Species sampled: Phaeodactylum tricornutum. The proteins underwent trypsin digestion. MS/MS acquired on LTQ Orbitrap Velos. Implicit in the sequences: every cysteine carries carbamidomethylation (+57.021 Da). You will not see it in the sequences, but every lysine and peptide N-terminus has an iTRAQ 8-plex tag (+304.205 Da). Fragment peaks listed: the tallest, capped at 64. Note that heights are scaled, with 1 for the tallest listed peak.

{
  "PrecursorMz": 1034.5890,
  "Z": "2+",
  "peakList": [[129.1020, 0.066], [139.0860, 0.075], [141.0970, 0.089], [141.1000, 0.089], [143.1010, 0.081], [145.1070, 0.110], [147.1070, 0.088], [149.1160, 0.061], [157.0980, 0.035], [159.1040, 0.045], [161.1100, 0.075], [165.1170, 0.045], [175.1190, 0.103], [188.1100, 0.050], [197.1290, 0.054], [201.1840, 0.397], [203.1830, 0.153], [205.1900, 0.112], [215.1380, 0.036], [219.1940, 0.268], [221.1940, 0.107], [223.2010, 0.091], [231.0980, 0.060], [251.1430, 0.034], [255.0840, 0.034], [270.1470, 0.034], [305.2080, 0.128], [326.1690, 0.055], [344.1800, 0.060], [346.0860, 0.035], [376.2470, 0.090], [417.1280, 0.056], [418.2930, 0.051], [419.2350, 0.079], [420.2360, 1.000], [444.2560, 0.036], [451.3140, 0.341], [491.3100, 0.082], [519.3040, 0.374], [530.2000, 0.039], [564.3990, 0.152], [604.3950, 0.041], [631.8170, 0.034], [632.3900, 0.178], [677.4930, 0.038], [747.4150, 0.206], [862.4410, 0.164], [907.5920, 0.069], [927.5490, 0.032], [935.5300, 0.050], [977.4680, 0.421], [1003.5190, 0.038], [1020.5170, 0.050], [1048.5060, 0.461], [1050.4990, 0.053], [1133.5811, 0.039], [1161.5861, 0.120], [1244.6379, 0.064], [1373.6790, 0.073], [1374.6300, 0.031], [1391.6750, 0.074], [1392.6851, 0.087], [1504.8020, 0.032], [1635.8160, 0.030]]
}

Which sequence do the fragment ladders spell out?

Converting the precursor at m/z 1034.5890 (2+) to neutral mass gives 2067.163 Da.

The b-ion series, read from the N-terminus, with a start of 1.007 (one proton):
b1 420.2360: +419.2287 = D with the terminal +304.21
b2 519.3040: +99.0680 = V
b3 632.3900: +113.0860 = L/I
b4 747.4150: +115.0250 = D
b5 862.4410: +115.0260 = D
b6 977.4680: +115.0270 = D
b7 1048.5060: +71.0380 = A
b8 1161.5861: +113.0801 = L/I
b10 1391.6750: +230.0889 = possibly E + T, or M + V
What is left from the last b ion to MH+ less water: 658.49 = unidentified residues

These steps get as far as DVLDDDAL(230.0889 Da)(658.49 Da), leaving the gaps open. L is written for L/I.

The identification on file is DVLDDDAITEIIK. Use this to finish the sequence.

The gap of 230.0889 is TE, calculated 230.090.
The gap of 658.49 is IIK(itraq8), calculated 658.468.
The peptide's calculated mass is 2067.156 Da.

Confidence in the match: 0.99
Ion assignments:
internal-IT-H2O: 197.1290
internal-IT: 215.1380
internal-TE: 231.0980
internal-ITE-H2O: 326.1690
internal-ITE: 344.1800
internal-DDD: 346.0860
b1: 420.2360
y1: 451.3140
a2: 491.3100
b2: 519.3040
y2: 564.3990
a3: 604.3950
b3: 632.3900
b4: 747.4150
b5: 862.4410
b6: 977.4680
b7: 1048.5060
b8: 1161.5861
b9-H2O: 1244.6379
b10-H2O: 1373.6790
b10: 1391.6750
b10+i: 1392.6851